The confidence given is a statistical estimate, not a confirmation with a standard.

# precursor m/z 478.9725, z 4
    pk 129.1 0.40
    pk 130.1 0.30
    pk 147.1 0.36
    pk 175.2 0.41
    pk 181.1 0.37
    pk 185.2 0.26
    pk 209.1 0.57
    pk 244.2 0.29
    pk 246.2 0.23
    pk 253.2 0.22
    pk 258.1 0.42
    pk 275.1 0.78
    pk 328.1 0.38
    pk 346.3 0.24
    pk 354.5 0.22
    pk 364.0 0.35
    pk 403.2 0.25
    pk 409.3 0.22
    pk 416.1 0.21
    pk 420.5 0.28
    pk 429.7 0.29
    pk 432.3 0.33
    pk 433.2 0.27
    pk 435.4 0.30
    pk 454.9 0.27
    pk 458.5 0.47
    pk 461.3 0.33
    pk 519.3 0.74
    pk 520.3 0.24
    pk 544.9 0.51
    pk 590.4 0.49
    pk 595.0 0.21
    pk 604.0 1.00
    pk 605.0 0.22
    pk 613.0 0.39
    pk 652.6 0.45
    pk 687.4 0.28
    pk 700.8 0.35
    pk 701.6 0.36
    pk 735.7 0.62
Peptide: HHAPS(+79.97)PPRPEHASWAR - confident
Mods: phosphorylation on S5; Monoisotopic mass: 1911.8642 Da; Precursor error: -1.7 ppm; Intensity explained: 42%; Bonds covered: 9 of 15; Source protein: FHF complex subunit HOOK-interacting protein 1B (Fhip1b, Q3U2I3); Position in protein: 463-478; Neutral mass: 1911.861 Da
Labelled peaks:
    pk 129.1 0.40 [none]
    pk 130.1 0.30 [none]
    pk 147.1 0.36 [none]
    pk 175.2 0.41 [y1]
    pk 181.1 0.37 [none]
    pk 185.2 0.26 [none]
    pk 209.1 0.57 [none]
    pk 244.2 0.29 [none]
    pk 246.2 0.23 [y2]
    pk 253.2 0.22 [none]
    pk 258.1 0.42 [none]
    pk 275.1 0.78 [b2]
    pk 328.1 0.38 [none]
    pk 346.3 0.24 [b3]
    pk 354.5 0.22 [none]
    pk 364.0 0.35 [none]
    pk 403.2 0.25 [none]
    pk 409.3 0.22 [none]
    pk 416.1 0.21 [none]
    pk 420.5 0.28 [none]
    pk 429.7 0.29 [none]
    pk 432.3 0.33 [y3]
    pk 433.2 0.27 [none]
    pk 435.4 0.30 [y11³⁺]
    pk 454.9 0.27 [precursor-H3PO4⁴⁺]
    pk 458.5 0.47 [none]
    pk 461.3 0.33 [none]
    pk 519.3 0.74 [y4]
    pk 520.3 0.24 [y4+i]
    pk 544.9 0.51 [b10-H3PO4²⁺]
    pk 590.4 0.49 [y5]
    pk 595.0 0.21 [y10-H2O²⁺]
    pk 604.0 1.00 [y10²⁺]
    pk 605.0 0.22 [none]
    pk 613.0 0.39 [none]
    pk 652.6 0.45 [y11²⁺]
    pk 687.4 0.28 [none]
    pk 700.8 0.35 [none]
    pk 701.6 0.36 [none]
    pk 735.7 0.62 [none]

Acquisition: Organism: Mus musculus. The peptides were measured on Orbitrap Fusion Lumos. Fragment m/z values are accurate only to about 0.5.